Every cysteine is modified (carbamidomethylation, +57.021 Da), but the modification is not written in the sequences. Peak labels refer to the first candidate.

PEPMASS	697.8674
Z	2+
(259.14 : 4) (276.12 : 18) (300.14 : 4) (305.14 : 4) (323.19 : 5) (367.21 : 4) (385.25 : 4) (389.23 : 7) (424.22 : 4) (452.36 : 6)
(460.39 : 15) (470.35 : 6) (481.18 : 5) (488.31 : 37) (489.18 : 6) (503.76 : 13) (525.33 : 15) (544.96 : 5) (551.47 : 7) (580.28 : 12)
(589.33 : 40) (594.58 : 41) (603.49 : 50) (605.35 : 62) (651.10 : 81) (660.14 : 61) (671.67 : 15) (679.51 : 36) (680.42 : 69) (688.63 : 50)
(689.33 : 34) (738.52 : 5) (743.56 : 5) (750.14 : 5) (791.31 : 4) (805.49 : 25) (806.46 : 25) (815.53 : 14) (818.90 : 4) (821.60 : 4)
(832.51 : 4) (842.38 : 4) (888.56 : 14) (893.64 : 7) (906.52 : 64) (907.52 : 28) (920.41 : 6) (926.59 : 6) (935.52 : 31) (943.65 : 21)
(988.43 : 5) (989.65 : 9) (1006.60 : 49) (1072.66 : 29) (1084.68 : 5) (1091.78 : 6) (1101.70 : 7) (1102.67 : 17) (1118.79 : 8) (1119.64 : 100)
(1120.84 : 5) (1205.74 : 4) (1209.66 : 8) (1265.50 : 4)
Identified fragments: y_2 +KE 276.12; y_3 +I 389.23; y_4 +A 460.39; y_5 +E 589.33; y_7 +II 815.53; y_8 +Q 943.65; y_9 +E 1072.66; y_10 +H 1209.66; y_10++ 605.35; b_3 +ANH 323.19; b_4 +E 452.36; b_5 +Q 580.28; b_7 +II 806.46; b_8 +E 935.52; b_9 +A 1006.60; b_9++ 503.76; b_10 +I 1119.64; y_2-NH3 259.14; y_8-NH3 926.59; b_3-H2O 305.14; b_9-NH3 989.65; b_10-H2O 1101.70; b_10-NH3 1102.67; a_4 424.22; precursor-H2O++ 688.63; b_10 13C 1120.84
Best candidate: ANHEQIIEAIKE 0.99
Calculated monoisotopic mass: 1393.7201 Da | Precursor error: +0.1 ppm | Matched intensity: 45% | Protein match: Large ribosomal subunit protein bL12 (rplL, A6QEJ2) | Position in protein: 2-13 | Protein's organism: Staphylococcus aureus | Peptide ends: one end was not made by the enzyme

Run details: The biological material was derived from Staphylococcus aureus subsp. aureus str. Newman. Sample conditions: strain: Newman; material: cells; medium: chemically defined medium without methionine; treatment: methionine addition after methionine deprivation; dose: 10 mM methionine. The proteins underwent trypsin digestion. Fragment m/z values are accurate only to about 0.5.